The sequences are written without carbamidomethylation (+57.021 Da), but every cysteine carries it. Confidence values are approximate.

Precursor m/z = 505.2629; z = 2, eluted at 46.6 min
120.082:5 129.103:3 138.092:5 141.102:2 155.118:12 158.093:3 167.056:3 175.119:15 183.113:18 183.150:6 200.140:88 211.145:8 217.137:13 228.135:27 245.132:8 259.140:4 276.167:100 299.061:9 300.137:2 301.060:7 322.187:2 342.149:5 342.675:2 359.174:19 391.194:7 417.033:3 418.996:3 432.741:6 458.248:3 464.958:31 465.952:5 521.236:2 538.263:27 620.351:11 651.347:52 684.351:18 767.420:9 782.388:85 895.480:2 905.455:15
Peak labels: {"Imm-F": 120.082, "y1-NH3": 158.093, "y1": 175.119, "a2": 200.140, "int(LM-CO)": 217.137, "b2": 228.135, "int(LM)": 245.132, "y2-NH3": 259.140, "y2": 276.167, "b3-NH3": 342.149, "b3": 359.174, "y3": 391.194, "y4-NH3": 521.236, "y4": 538.263, "y5": 651.347, "y6": 782.388, "y7": 895.480}
Possible peptides:
#1 NLMIFDTR - 99%
Formula: C44H72N12O13S; Monoisotopic mass: 1008.5063 Da; Error: +4.9 ppm; Source protein: MANSC domain-containing protein 1 (MANSC1, Q9H8J5); Protein positions: 80-87; Neutral mass: 1008.511 Da; Residues whose order the peaks leave open: none

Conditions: Derived from Homo sapiens. Note that fragmentation was by HCD.